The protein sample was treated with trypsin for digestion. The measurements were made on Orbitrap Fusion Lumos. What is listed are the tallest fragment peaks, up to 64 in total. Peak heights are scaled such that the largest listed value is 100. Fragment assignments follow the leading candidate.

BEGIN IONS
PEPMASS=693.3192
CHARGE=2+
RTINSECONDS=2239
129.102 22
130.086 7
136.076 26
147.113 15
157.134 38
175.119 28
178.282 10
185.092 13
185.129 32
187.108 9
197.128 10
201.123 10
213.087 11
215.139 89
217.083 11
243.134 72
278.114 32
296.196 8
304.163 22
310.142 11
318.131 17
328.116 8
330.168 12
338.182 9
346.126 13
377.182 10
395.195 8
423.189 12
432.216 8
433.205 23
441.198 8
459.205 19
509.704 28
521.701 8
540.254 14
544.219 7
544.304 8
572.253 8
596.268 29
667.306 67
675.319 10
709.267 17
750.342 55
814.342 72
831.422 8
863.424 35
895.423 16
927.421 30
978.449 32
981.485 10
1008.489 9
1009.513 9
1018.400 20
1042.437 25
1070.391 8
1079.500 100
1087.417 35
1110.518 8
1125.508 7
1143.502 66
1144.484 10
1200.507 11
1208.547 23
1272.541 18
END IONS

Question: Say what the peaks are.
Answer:
- 175.119: y1
- 304.163: y2
- 433.205: y3
- 596.268: y4
- 667.306: y5
- 814.342: y6
- 927.421: y7
- 1143.502: y9
- 572.253: y9++
- 1272.541: y10
- 243.134: b2
- 459.205: b4
- 750.342: y6-CH4SO
- 863.424: y7-CH4SO
- 978.449: y8-CH4SO
- 1079.500: y9-CH4SO
- 540.254: y9-CH4SO++
- 1208.547: y10-CH4SO
- 441.198: b4-H2O
- 215.139: a2
- 217.083: int(TD)
- 328.116: int(ETD-H2O)
- 330.168: int(TDI)
- 346.126: int(ETD)
- 136.076: Imm-Y

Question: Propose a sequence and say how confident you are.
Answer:
1. IETDIM[Oxidation]AYEER (99%)

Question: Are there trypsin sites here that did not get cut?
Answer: The peptide contains none.

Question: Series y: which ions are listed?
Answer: y1, y2, y3, y4, y5, y6, y7, y9 and y10.

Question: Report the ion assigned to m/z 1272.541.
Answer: At m/z 1272.541: y10, corresponding to the last 10 residues (ETDIMAYEER), charge 1+.

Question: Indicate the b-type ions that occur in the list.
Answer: b2 and b4.